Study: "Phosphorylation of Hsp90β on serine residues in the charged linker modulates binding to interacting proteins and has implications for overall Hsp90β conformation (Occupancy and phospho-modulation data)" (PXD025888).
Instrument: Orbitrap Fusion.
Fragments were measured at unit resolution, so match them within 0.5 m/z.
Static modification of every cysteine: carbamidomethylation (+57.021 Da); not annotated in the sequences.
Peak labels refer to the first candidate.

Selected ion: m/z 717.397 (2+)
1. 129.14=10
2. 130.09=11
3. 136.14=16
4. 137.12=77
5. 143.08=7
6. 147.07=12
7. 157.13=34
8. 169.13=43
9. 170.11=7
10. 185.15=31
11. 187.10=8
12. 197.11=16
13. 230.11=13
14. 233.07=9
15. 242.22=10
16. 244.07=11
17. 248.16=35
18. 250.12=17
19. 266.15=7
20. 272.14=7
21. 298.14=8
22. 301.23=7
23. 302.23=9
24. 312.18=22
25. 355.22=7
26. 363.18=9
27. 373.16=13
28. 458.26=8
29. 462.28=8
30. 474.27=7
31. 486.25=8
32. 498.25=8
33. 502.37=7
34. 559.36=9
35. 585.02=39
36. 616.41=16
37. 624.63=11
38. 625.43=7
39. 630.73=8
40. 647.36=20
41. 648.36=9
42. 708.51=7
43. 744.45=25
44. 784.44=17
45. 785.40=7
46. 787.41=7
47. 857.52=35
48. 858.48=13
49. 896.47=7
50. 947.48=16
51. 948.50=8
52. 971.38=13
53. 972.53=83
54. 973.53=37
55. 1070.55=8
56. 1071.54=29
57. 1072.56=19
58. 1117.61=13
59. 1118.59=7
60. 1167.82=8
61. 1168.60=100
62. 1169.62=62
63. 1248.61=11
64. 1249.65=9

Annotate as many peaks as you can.
y1 = 185.15; y2 = 298.14; y3 = 355.22; y4 = 502.37; y5 = 616.41; y6 = 744.45; y7 = 857.52; y8 = 972.53; y9 = 1071.54; y10 = 1168.60; y10(2+) = 585.02; b2 = 266.15; b3 = 363.18; b4 = 462.28; b2-H2O = 248.16; b5-H2O = 559.36; parent-H2O(2+) = 708.51; y7+i = 858.48; y8+i = 973.53; y9+i = 1072.56; y10+i = 1169.62

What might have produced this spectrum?
EK(+8.01)PVDLQNFGLR(+10.01) (high, 99%)

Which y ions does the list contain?
y1, y2, y3, y4, y5, y6, y7, y8, y9 and y10.

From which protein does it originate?
SWI/SNF complex subunit SMARCC1 (SMARCC1, Q92922), residues 591 to 602.

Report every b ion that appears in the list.
b2, b3 and b4.